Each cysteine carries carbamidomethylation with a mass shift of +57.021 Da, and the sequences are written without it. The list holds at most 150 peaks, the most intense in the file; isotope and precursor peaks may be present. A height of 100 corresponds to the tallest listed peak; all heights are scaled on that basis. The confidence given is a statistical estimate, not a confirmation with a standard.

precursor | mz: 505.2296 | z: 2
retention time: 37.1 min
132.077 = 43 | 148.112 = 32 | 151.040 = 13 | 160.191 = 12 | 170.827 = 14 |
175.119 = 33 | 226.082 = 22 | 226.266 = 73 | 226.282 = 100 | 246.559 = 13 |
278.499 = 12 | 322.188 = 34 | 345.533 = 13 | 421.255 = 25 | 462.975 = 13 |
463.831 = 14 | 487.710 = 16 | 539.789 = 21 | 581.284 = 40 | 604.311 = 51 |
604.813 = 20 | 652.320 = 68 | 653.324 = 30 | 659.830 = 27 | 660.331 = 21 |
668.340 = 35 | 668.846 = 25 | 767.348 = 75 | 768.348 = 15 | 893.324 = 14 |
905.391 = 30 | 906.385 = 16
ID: NQDACVFR
Chance of being right: 0.99
Modifications: only the fixed ones; Chemical formula: C41H64N14O14S; Mass error: -0.1 ppm; Explained intensity: 35%; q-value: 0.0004; Taxon: Chlamydomonas reinhardtii; Residues the ladder does not order: N1-Q2
Ions assigned: y1 (175.119); y2 (322.188); y3 (421.255); y4 (581.284); y5 (652.320); y6 (767.348); b2-NH3 (226.082); y5 isotope (653.324); y6 isotope (768.348)

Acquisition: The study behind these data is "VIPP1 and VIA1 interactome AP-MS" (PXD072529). Organisms in this study: Synechocystis sp. PCC 6803 and Chlamydomonas reinhardtii. Sample conditions: extract: co-immunoprecipitation eluate, in-gel trypsin digest. Digestion: trypsin. For these spectra the fragmentation method was HCD.